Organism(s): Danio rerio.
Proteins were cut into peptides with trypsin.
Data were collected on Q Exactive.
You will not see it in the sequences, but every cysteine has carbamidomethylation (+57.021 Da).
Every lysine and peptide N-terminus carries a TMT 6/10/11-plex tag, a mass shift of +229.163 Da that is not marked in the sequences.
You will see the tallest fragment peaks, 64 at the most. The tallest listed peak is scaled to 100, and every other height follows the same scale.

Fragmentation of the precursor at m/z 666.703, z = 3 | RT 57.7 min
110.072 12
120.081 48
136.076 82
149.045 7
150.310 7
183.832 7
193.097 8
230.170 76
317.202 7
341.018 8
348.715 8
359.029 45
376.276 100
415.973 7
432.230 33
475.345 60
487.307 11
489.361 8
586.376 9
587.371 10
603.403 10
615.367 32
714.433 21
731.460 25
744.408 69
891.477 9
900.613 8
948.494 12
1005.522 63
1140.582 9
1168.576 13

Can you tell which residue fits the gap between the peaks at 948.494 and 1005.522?
A difference of 57.028 is observed; it matches glycine (G), residue mass 57.021.

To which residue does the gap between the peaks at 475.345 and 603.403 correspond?
Observed difference: 128.058. Matching residue: glutamine (Q). Residue mass: 128.059.

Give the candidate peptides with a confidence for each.
SLGQEFGGYVQQVK
ID confidence: 0.99
Competing matches: n/a

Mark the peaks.
376.276 = y1; 136.076 = Y immonium; 230.170 = tag ion; 744.408 = b5; 1005.522 = b8; 475.345 = y2; 120.081 = F immonium; 615.367 = b4; 731.460 = y4; 714.433 = y4-NH3; 1168.576 = b9; 948.494 = b7; 487.307 = b3; 587.371 = a4; 603.403 = y3; 586.376 = y3-NH3; 1140.582 = a9; 891.477 = b6; 317.202 = b1

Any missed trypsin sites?
Count: 0.

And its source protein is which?
Fumarate hydratase, mitochondrial (fh, Q7SX99), residues 242 to 255.

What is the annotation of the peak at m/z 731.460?
The ion y4 gives the peak at m/z 731.460; it corresponds to the last 4 residues (QQVK), charge 1+.